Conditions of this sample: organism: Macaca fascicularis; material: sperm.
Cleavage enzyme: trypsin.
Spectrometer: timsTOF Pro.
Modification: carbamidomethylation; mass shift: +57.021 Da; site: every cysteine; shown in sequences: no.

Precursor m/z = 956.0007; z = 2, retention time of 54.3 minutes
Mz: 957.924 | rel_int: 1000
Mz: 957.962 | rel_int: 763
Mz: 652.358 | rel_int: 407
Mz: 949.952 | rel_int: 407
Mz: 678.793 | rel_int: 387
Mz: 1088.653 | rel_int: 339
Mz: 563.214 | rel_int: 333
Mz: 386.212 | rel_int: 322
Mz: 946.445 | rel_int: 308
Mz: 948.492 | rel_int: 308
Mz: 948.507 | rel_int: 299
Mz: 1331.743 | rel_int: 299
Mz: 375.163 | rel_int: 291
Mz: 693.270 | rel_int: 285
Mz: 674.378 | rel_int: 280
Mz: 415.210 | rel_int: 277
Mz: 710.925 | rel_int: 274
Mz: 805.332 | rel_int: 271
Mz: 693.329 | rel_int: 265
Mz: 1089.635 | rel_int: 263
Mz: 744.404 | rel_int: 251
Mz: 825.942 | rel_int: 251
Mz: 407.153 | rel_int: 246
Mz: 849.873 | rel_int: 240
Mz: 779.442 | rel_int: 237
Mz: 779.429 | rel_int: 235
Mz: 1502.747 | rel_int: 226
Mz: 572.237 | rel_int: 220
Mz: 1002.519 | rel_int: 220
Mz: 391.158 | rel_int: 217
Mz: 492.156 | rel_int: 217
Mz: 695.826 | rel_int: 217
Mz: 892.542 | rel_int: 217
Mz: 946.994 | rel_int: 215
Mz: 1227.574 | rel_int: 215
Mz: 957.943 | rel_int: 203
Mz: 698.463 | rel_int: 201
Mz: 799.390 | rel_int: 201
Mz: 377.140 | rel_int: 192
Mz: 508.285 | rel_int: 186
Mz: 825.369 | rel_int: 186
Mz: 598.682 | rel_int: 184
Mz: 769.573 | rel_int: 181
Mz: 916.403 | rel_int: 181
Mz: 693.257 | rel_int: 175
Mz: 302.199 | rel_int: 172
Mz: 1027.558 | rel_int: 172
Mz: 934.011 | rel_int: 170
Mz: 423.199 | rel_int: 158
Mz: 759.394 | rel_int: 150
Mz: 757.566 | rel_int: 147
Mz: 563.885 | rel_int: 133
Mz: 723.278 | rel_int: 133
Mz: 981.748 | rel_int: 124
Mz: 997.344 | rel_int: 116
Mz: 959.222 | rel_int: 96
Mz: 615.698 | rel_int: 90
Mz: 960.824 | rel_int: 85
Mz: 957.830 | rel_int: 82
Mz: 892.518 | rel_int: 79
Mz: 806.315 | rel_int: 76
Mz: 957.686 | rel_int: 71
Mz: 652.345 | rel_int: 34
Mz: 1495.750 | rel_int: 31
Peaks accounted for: y6 (779.442); y7 (892.542); y9 (1088.653); b3 (377.140); b5 (563.214); b6-NH3 (693.257); parent-H2O++ (946.994)
Sequence: NFDDAFLPVLKPHLER
ID confidence: 90%
Modified residues: none; Molecular formula: C89H135N23O24; Calculated mass: 1910.0050 Da; Error: -9.5 ppm; Explained intensity: 12%; Bonds covered: 5 of 15; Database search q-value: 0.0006